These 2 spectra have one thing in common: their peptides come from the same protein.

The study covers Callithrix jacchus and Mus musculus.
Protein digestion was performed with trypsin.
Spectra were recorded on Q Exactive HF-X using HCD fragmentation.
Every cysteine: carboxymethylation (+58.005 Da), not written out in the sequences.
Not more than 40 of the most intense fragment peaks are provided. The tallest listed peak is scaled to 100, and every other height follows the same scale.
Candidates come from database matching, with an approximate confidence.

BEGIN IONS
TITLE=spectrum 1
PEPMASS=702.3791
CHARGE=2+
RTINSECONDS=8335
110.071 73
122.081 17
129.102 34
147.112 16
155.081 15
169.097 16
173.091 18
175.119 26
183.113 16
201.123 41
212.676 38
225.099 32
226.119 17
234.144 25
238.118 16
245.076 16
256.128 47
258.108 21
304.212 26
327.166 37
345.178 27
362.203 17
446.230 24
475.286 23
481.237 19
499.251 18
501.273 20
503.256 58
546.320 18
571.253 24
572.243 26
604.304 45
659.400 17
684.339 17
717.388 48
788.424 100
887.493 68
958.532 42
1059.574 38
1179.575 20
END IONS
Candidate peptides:
  ATTATAVALTGPSSR (99%)
Labelled peaks: [(155.081, "b_2-H2O+"), (173.091, "b_2+"), (175.119, "y_1+"), (256.128, "b_3-H2O+"), (327.166, "b_4-H2O+"), (345.178, "b_4+"), (499.251, "b_6-H2O+"), (503.256, "y_5+"), (604.304, "y_6+"), (717.388, "y_7+"), (788.424, "y_8+"), (887.493, "y_9+"), (1059.574, "y_11+")]

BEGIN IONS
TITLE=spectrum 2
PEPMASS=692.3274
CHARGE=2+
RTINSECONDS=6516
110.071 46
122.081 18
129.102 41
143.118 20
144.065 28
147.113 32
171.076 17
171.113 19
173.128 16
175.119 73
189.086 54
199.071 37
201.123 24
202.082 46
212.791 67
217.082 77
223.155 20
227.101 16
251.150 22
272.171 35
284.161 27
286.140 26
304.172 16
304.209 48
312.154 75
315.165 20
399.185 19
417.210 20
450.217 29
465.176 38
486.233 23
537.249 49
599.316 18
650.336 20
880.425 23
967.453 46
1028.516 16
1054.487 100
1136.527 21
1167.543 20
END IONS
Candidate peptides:
  DTISSTEISSSEK (99%)
Labelled peaks: [(129.102, "y_1-H2O+"), (147.113, "y_1+"), (173.128, "int. IS-CO"), (189.086, "a_2+"), (199.071, "b_2-H2O+"), (201.123, "int. IS"), (217.082, "b_2+"), (312.154, "b_3-H2O+"), (399.185, "b_4-H2O+"), (450.217, "y_4+"), (537.249, "y_5+"), (650.336, "y_6+"), (880.425, "y_8+"), (967.453, "y_9+"), (1054.487, "y_10+")]

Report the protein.
Microtubule-associated protein (MAP4, A0A8I3WY35, Callithrix jacchus).